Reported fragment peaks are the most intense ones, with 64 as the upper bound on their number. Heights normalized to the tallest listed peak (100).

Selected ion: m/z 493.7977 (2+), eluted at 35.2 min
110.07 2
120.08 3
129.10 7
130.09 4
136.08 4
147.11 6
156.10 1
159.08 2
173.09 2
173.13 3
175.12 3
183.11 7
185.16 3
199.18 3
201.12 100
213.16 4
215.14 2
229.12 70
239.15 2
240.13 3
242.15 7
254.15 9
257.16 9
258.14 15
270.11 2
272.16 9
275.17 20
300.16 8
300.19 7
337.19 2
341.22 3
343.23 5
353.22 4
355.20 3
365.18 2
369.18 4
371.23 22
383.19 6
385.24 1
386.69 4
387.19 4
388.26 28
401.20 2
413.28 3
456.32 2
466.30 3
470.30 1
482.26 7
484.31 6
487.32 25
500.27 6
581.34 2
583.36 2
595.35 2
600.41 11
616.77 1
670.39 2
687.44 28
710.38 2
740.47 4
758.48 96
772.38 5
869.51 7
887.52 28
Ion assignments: y1 +K (147.11), y2 +Q (275.17), y3 +I (388.26), y4 +V (487.32), y5 +I (600.41), y6 +S (687.44), y7 +A (758.48), y8 +E (887.52), b2 +VE (229.12), b3 +A (300.16), b4 +S (387.19), b5 +I (500.27), y1-H2O (129.10), y1-NH3 (130.09), y2-H2O (257.16), y2-NH3 (258.14), y3-NH3 (371.23), y4-NH3 (470.30), y7-H2O (740.47), y8-H2O (869.51), b4-H2O (369.18), b5-H2O (482.26), a2 (201.12), a3 (272.16), internal AS (159.08), internal IV-CO (185.16), internal IV (213.16), internal IQ (242.15), internal SIV (300.19), internal VIQ (341.22), internal EASI (401.20), internal SIVI (413.28)
Sequences that fit:
  VEASIVIQK (near certain, 99%)
Modifications: none
Elemental formula: C44H79N11O14
Monoisotopic mass: 985.5808 Da
Mass error: +0.1 ppm
Explained intensity: 85%
Protein match: Chemokine-like protein TAFA-4 (TAFA4, Q96LR4)
Location: 94-102
Organism: Homo sapiens

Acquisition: The sample originates from Homo sapiens. Ion dissociation was performed by HCD.